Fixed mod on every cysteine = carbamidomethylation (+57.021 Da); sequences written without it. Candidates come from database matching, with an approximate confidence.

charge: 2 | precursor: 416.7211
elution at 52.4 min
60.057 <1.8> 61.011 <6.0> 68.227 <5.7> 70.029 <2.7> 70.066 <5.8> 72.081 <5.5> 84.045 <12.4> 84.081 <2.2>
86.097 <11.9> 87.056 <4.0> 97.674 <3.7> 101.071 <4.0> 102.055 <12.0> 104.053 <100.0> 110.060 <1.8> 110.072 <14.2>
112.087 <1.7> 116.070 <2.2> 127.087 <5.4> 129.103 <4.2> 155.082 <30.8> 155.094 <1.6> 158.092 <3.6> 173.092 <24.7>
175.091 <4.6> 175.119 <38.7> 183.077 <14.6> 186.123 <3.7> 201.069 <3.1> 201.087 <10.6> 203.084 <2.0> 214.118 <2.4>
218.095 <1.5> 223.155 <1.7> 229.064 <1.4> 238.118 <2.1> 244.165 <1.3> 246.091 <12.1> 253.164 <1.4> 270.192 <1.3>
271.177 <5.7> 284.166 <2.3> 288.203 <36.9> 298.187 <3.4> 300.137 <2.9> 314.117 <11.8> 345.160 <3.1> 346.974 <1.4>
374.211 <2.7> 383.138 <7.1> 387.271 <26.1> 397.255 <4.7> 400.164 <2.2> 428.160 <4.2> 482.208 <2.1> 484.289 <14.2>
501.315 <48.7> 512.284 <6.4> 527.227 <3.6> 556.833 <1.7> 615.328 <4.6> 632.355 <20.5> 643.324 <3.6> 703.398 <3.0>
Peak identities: y1 at 175.119, y2 at 288.203, y3 at 387.271, y4 at 501.315, y5 at 632.355, y6 at 703.398, b2 at 201.087, y1-NH3 at 158.092, y2-H2O at 270.192, y2-NH3 at 271.177, y4-NH3 at 484.289, y5-NH3 at 615.328, b2-H2O at 183.077, b3-H2O at 314.117, b4-H2O at 428.160, b5-H2O at 527.227, a1 at 102.055, a2 at 173.092, int AM-CO at 175.091, int NV-CO at 186.123, int AM at 203.084, int NV at 214.118, int MN-CO at 218.095, int MN at 246.091, int MNV at 345.160, imm V at 72.081, imm E-H2O at 84.045, imm L/I at 86.097, imm N at 87.056, imm M at 104.053, imm R-NH3 at 112.087
Match: EAMNVLR
Confidence: confident
Precursor mass error: +0.4 ppm | Cleavages seen: 6 of 6 | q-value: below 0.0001 | Source protein: DUF4460 domain-containing protein (LtaPh_2619800, A0A640KJ79) | Protein positions: 368-374 | Residues whose order the peaks leave open: none

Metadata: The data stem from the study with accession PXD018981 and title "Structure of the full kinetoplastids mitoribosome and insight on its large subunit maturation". Species listed for the study: Leishmania tarentolae and Trypanosoma cruzi cruzi. The peptides result from digestion with trypsin. The instrument in this experiment was Q Exactive; ions were fragmented by HCD.